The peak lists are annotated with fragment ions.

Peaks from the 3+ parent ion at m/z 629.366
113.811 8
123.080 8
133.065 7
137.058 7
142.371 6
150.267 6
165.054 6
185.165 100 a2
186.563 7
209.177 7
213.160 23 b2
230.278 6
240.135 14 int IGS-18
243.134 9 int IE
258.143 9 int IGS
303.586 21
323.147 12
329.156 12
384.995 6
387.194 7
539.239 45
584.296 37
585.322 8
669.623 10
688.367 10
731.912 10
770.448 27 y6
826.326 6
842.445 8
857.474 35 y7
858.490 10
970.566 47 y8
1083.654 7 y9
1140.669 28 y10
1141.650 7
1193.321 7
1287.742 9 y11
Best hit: VIGSIEFGILSPQEIRK, 90%
PTMs: none
Molecular formula: C86H144N22O25
Neutral mass: 1885.076 Da
Residues the ladder does not order: V1-I2, G3-E6, P12-K17

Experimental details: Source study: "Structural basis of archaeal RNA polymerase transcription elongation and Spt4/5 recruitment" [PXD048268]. The material is from Pyrococcus furiosus. Sample conditions: material: His-tag affinity eluate from cell lysate; genotype: His-tagged rpoD (RNA polymerase subunit D); treatment: pulldown bait: His-tagged RNA polymerase; time: 12 hours growth; medium: half-strength SME with yeast extract, peptone, pyruvate; setting: 95 °C, anaerobic. Digestion of the proteins employed trypsin. The instrument in this experiment was Q Exactive HF.